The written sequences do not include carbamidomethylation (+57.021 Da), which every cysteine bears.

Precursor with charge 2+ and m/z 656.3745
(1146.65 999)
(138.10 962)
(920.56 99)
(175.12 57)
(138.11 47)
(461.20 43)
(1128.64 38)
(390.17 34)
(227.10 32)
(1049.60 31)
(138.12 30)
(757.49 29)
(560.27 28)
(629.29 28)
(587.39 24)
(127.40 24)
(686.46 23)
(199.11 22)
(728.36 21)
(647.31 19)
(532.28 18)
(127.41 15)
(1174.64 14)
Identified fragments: a1 at 138.10, y1 at 175.12, int(PE-CO) at 199.11, int(PE) at 227.10, int(PEY) at 390.17, int(PEYA) at 461.20, int(PEYAV) at 560.27, y5 at 587.39, int(PEYAVS) at 647.31, y6 at 686.46, y7 at 757.49, y8 at 920.56, y9 at 1049.60, y10-H2O at 1128.64, y10 at 1146.65
Best match: (me2)-HPEYAVSVLLR (good)
Elemental formula: C61H98N16O16
Precursor mass error: -0.2 ppm
Bonds covered: 7 of 10
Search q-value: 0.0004
Taxon: Bos taurus

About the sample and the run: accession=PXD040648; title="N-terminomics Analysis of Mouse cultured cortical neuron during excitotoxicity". The analysed material came from Mus musculus. Sample conditions: strain: C57BL/6; material: primary cortical neurons (embryonic, 7 days in vitro); medium: neurobasal medium with B27; extract: N-terminal peptide enrichment (TAILS); fraction: fraction 2. The protein sample was treated with trypsin for digestion. Data were collected with HCD fragmentation on LTQ Orbitrap.